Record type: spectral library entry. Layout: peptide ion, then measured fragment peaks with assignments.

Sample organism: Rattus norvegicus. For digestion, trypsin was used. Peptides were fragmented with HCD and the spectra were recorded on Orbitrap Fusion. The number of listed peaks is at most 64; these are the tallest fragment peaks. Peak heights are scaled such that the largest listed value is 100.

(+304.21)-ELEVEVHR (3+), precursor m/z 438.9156
1. (155.0928,6%)
2. (156.0768,5%)
3. (156.5926,8%) y2(2+)
4. (157.1085,2%) y1-H2O
5. (158.0925,9%) y1-NH3
6. (166.0612,3%)
7. (173.1916,2%)
8. (174.1886,1%)
9. (175.1190,65%) y1
10. (180.0881,3%)
11. (183.1129,11%)
12. (201.1234,11%) int(EV-CO)
13. (206.1268,3%) y3(2+)
14. (209.1398,3%) int(VH-CO)
15. (211.1079,1%) int(EV-H2O)
16. (215.1392,2%) int(LE-CO)
17. (220.1082,3%)
18. (229.1184,5%) int(EV)
19. (230.1703,4%)
20. (233.1804,2%)
21. (234.1351,3%)
22. (235.1191,1%)
23. (237.1347,9%) int(VH)
24. (243.1340,2%) int(LE)
25. (248.1938,2%)
26. (252.1455,14%)
27. (261.6429,5%) y4-H2O(2+)
28. (277.1408,5%)
29. (278.1249,5%)
30. (294.1675,3%) y2-H2O
31. (295.1514,18%) y2-NH3
32. (304.2305,1%)
33. (305.2145,14%) tag ion
34. (312.1780,23%) y2
35. (320.1718,2%)
36. (348.1666,5%) int(EVH-H2O)
37. (351.2141,1%)
38. (365.1933,2%)
39. (366.1772,5%) int(EVH)
40. (394.2198,5%) y3-NH3
41. (406.2622,20%) a1
42. (411.2463,31%) y3
43. (433.2543,3%)
44. (434.2569,100%) b1
45. (437.2507,1%)
46. (462.2459,2%)
47. (465.2456,1%) int(VEVH)
48. (501.3358,2%)
49. (505.2517,3%)
50. (519.3462,10%) a2
51. (522.2784,8%) y4-H2O
52. (523.2620,3%) y4-NH3
53. (529.3306,2%) b2-H2O
54. (540.2889,34%) y4
55. (546.3383,1%)
56. (547.3410,40%) b2
57. (622.3307,1%) y5-NH3
58. (639.3572,18%) y5
59. (648.3888,9%) a3
60. (676.3835,31%) b3
61. (750.3890,4%) y6-H2O
62. (768.3997,4%) y6
63. (775.4517,2%) b4
64. (904.4943,1%) b5
Certainty: 0.99

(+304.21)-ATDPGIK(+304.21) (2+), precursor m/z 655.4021
1. (173.1496,3%)
2. (173.4979,4%)
3. (178.1664,3%)
4. (179.1697,4%)
5. (230.1702,37%)
6. (232.1769,9%)
7. (233.1802,13%)
8. (248.1937,3%)
9. (305.2144,30%) tag ion
10. (320.2058,18%)
11. (321.2092,27%)
12. (339.2026,2%)
13. (341.1456,4%)
14. (348.2565,11%) a1
15. (362.2358,5%)
16. (364.2513,3%)
17. (376.2516,25%) b1
18. (378.2672,6%)
19. (388.2879,7%)
20. (392.2464,10%)
21. (406.2621,21%)
22. (414.2710,4%)
23. (451.3198,67%) y1
24. (477.2990,11%) b2
25. (489.3151,4%)
26. (493.2940,7%)
27. (503.2788,2%)
28. (520.3419,3%)
29. (521.2888,20%)
30. (557.3421,6%)
31. (558.3417,7%)
32. (562.3541,10%)
33. (564.4041,11%) y2
34. (574.3158,3%) b3-H2O
35. (579.3788,9%)
36. (592.3260,83%) b3
37. (618.3411,3%)
38. (621.4254,7%) y3
39. (629.3794,2%)
40. (633.3934,3%)
41. (646.3971,4%) precursor-H2O(2+)
42. (700.4684,3%) y4-H2O
43. (703.4303,2%)
44. (718.4780,100%) y4
45. (731.4257,7%)
46. (746.4005,15%) b5
47. (789.5153,22%)
48. (831.4892,8%) a6
49. (833.5048,4%) y5
50. (859.4843,13%) b6
51. (877.4955,3%)
52. (904.5422,14%)
53. (918.5576,2%)
54. (934.5516,4%) y6
55. (1005.5900,5%)
56. (1080.6338,5%)
57. (1131.6449,3%)
58. (1136.6656,3%)
59. (1137.6600,3%)
60. (1148.6606,15%)
61. (1149.6603,20%)
62. (1152.6724,11%)
63. (1153.6746,19%)
64. (1154.6776,23%)
Certainty: 0.99

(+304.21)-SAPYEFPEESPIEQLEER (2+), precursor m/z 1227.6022
1. (138.0548,5%)
2. (158.0922,5%) y1-NH3
3. (173.5017,24%)
4. (175.1189,25%) y1
5. (183.1490,6%)
6. (227.1025,6%) int(PE)
7. (230.1701,16%)
8. (232.1768,6%)
9. (233.1283,9%) int(PY-CO)
10. (233.1801,12%)
11. (261.1230,6%) int(PY)
12. (287.1346,4%) y2-NH3
13. (304.1615,19%) y2
14. (305.2142,24%) tag ion
15. (340.1866,4%) int(PIE)
16. (362.2353,9%)
17. (364.2513,13%) a1
18. (374.2360,6%)
19. (390.1657,11%) int(PYE)
20. (392.2462,100%) b1
21. (418.2988,4%)
22. (433.2036,4%) y3
23. (435.2884,28%) a2
24. (443.1772,6%) int(PEES)
25. (445.2726,12%) b2-H2O
26. (451.3194,12%)
27. (463.2832,70%) b2
28. (468.2438,5%) int(PIEQ)
29. (475.3183,5%)
30. (500.2824,9%)
31. (537.2335,4%) int(PYEF)
32. (560.3357,5%) b3
33. (564.2810,5%)
34. (593.3036,4%)
35. (594.3049,46%)
36. (638.3143,4%)
37. (674.3462,14%) y5
38. (695.4047,7%) a4
39. (723.3989,13%) b4
40. (761.4827,8%)
41. (803.3899,5%) y6
42. (804.4403,5%)
43. (824.4458,5%) a5
44. (852.4417,31%) b5
45. (971.5139,8%) a6
46. (999.5087,20%) b6
47. (1013.5258,11%) y8
48. (1014.5275,12%) y8+i
49. (1036.5361,7%)
50. (1100.5563,16%) y9
51. (1196.1007,22%)
52. (1219.0944,5%) precursor-NH3(2+)
53. (1230.6035,7%)
54. (1325.2003,4%)
55. (1358.6415,4%) y11
56. (1359.6447,4%) y11+i
57. (1415.7074,6%)
58. (1455.6945,13%) y12
59. (1456.6975,30%)
60. (1587.7679,4%)
61. (1602.7612,6%) y13
62. (1603.7687,12%)
63. (1797.8965,10%)
64. (1992.9197,15%)
Certainty: 0.99

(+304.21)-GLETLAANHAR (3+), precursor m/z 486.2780
1. (158.0922,5%) y1-NH3
2. (167.0815,4%)
3. (173.4996,9%)
4. (175.1189,31%) y1
5. (187.1440,12%)
6. (192.1110,3%) y3(2+)
7. (195.0763,5%)
8. (209.1031,7%) int(HA)
9. (213.0870,4%)
10. (226.6343,7%)
11. (230.1701,13%)
12. (232.1059,8%)
13. (246.1559,15%) y2
14. (252.1089,9%) int(NH)
15. (276.1377,7%) y5-NH3(2+)
16. (276.2160,3%)
17. (284.6510,7%) y5(2+)
18. (305.1355,3%)
19. (305.2143,15%) tag ion
20. (306.1195,7%)
21. (311.6563,4%) y6-NH3(2+)
22. (320.1696,9%) y6(2+)
23. (322.2409,5%)
24. (323.1461,13%) int(ANH)
25. (344.2033,9%)
26. (348.2565,4%)
27. (353.2086,7%)
28. (355.2088,5%)
29. (362.2357,46%) b1
30. (366.1883,18%) y3-NH3
31. (375.7269,4%)
32. (383.2150,14%) y3
33. (386.7478,5%)
34. (394.1832,9%) int(AANH)
35. (412.7780,4%)
36. (437.2257,4%)
37. (447.3248,19%) a2
38. (451.3197,10%)
39. (452.2614,17%)
40. (465.2201,5%)
41. (468.2775,7%)
42. (475.3198,69%) b2
43. (480.2313,8%) y4-NH3
44. (495.2887,4%)
45. (497.2579,25%) y4
46. (505.2939,16%)
47. (551.2684,7%) y5-NH3
48. (551.3299,4%)
49. (568.2948,46%) y5
50. (576.3674,13%) a3
51. (603.3591,7%)
52. (604.3623,100%) b3
53. (622.3052,12%) y6-NH3
54. (639.3320,71%) y6
55. (650.3467,4%)
56. (661.3834,9%)
57. (677.4150,8%) a4
58. (687.3996,30%) b4-H2O
59. (705.4100,51%) b4
60. (717.4464,7%)
61. (752.4159,17%) y7
62. (818.4949,4%) b5
63. (845.5040,4%)
64. (853.4639,8%) y8
Certainty: 0.99